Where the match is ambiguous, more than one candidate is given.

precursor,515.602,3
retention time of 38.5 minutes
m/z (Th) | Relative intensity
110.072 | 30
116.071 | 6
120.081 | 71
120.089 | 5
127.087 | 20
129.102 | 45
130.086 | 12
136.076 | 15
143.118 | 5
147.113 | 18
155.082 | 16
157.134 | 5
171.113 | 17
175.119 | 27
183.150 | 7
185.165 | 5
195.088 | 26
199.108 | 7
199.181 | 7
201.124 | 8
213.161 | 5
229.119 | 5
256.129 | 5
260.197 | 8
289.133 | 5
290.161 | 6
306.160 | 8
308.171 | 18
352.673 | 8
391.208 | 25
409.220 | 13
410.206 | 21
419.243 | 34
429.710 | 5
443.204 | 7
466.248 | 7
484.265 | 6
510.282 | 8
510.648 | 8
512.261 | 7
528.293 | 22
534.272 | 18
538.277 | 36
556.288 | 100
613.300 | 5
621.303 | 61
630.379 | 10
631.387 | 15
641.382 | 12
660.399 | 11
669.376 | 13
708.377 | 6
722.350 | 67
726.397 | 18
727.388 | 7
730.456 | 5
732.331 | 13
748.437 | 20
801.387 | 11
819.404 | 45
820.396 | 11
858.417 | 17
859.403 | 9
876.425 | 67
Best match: HGITFIGPTSDIMR, confident
Mods: none
Calculated monoisotopic mass: 1543.7817 Da
Matched intensity: 76%
From protein: Pyruvate carboxylase (pyc, B0MJ44)
Protein positions: 103-116
Protein's organism: Anaerostipes caccae
Measured neutral mass: 1543.784 Da
Order not shown by the fragments: H1-G2
Marked peaks: y1 at 175.119, y2 at 306.160, y3 at 419.243, y4 at 534.272, y5 at 621.303, y6 at 722.350, y7 at 819.404, y7++ at 410.206, y8 at 876.425, b2 at 195.088, b3 at 308.171, b4 at 409.220, b5 at 556.288, b6 at 669.376, b7 at 726.397, y2-NH3 at 289.133, y6-H2O++ at 352.673, y7-H2O at 801.387, y8-H2O at 858.417, y8-NH3 at 859.403, y8-H2O++ at 429.710, b3-H2O at 290.161, b4-H2O at 391.208, b5-H2O at 538.277, b7-H2O at 708.377, a5 at 528.293, a6 at 641.382, int(GP-CO) at 127.087, int(GI-CO) at 143.118, int(GP) at 155.082, int(GI) at 171.113, int(PT) at 199.108, int(DI-CO) at 201.124, int(DI) at 229.119, int(GPT) at 256.129, immonium H at 110.072, immonium F at 120.081

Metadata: The study's record names Anaerostipes caccae and Pseudoramibacter alactolyticus. The peptides result from digestion with trypsin. Run on Q Exactive, fragmented with HCD.